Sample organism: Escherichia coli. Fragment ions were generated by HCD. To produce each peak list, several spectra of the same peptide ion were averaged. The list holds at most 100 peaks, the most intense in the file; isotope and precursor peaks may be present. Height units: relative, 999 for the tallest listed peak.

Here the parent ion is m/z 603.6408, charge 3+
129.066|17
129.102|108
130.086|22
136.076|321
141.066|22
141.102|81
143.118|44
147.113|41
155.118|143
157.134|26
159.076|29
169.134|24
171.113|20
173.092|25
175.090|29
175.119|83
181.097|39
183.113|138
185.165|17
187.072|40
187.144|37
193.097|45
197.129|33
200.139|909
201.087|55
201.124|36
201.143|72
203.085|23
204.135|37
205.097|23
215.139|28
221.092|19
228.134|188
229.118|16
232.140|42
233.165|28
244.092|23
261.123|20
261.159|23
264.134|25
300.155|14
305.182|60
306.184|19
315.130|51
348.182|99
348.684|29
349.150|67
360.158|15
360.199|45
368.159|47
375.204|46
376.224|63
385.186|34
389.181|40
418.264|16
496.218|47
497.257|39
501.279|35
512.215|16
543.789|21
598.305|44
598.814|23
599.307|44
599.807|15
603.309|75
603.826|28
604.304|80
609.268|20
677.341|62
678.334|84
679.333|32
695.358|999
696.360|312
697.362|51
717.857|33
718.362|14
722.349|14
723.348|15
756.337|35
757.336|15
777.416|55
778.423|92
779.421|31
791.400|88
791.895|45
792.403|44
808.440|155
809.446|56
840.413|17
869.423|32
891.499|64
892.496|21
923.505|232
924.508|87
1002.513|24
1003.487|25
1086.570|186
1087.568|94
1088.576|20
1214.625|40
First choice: NIFGYQYT[Methyl]IPTHQGR (0.99)
Molecular formula: C83H121N23O23 | Calculated monoisotopic mass: 1807.9006 Da | Share of listed intensity explained: 68% | Species: Escherichia coli
Peak assignments: 695.358 = y6; 200.139 = a2; 136.076 = immonium Y; 696.360 = y6 M+1; 923.505 = y8; 228.134 = b2; 1086.570 = y9; 808.440 = y7; 348.182 = y6++; 1087.568 = y9 M+1; 791.400 = y13++; 924.508 = y8 M+1; 678.334 = y6-NH3; 175.119 = y1; 201.143 = a2 M+1; 349.150 = internal GYQ; 677.341 = y6-H2O; 809.446 = y7 M+1; 697.362 = y6 M+2; 496.218 = internal FGYQ; 368.159 = internal FGY; 375.204 = b3; 193.097 = internal GY-CO; 360.199 = y3; 791.895 = y13++ M+1; 598.305 = y5; 792.403 = y13++ M+2; 232.140 = y2; 1214.625 = y10; 497.257 = y4; 717.857 = y12++; 679.333 = y6-NH3 M+1; 348.684 = y6++ M+1; 233.165 = internal IF-CO; 261.159 = internal IF; 205.097 = internal FG; 543.789 = y9++; 1088.576 = y9 M+2; 221.092 = internal GY; 512.215 = internal GYQY; 723.348 = b6; 718.362 = y12++ M+1